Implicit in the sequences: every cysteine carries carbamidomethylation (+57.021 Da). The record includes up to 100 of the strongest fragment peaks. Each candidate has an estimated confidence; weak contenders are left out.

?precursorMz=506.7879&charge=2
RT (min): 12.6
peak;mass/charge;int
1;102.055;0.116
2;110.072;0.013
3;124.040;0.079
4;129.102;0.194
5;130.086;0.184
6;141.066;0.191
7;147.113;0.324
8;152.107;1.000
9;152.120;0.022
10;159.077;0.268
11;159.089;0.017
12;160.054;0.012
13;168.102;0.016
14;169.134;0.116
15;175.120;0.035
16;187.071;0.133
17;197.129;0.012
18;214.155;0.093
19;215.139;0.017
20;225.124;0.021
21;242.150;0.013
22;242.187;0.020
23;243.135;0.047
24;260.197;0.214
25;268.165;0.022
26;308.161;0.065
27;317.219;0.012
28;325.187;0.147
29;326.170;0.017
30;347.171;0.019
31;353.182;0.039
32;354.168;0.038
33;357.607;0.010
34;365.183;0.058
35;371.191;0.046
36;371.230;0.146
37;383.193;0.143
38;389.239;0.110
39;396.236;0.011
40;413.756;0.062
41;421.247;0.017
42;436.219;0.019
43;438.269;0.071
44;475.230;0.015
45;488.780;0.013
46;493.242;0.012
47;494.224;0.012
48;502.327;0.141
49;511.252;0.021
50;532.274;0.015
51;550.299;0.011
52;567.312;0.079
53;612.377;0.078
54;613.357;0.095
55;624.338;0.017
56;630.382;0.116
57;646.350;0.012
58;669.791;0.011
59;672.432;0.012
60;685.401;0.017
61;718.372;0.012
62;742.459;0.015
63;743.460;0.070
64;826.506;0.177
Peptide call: GEK(+68.03)QIEIK, 99%
Precursor error: +1.2 ppm | Bonds covered: 6 of 7 | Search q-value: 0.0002 | Protein: C4-dicarboxylate transporter DcuA (dcuA, P0ABN7) | Residues: 213-220 | Taxon: Escherichia coli
Annotated peaks:
147.113 → y1
260.197 → y2
389.239 → y3
502.327 → y4
630.382 → y5
826.506 → y6
413.756 → y6^2
187.071 → b2
383.193 → b3
511.252 → b4
624.338 → b5
129.102 → y1-H2O
130.086 → y1-NH3
242.187 → y2-H2O
371.230 → y3-H2O
612.377 → y5-H2O
613.357 → y5-NH3
365.183 → b3-H2O
493.242 → b4-H2O
494.224 → b4-NH3
159.077 → a2
214.155 → internal QI-CO
215.139 → internal IE-CO
225.124 → internal IE-H2O
242.150 → internal QI
243.135 → internal IE
308.161 → internal EK(+68.03)-H2O
325.187 → internal K(+68.03)Q
326.170 → internal EK(+68.03)
353.182 → internal QIE-H2O
371.191 → internal QIE
438.269 → internal K(+68.03)QI
567.312 → internal EK(+68.03)QI
102.055 → Imm-E

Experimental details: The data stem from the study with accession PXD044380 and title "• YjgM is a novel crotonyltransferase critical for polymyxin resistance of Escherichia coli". This one is from Escherichia coli. Cleavage enzyme: trypsin. Acquisition: HCD on Q Exactive.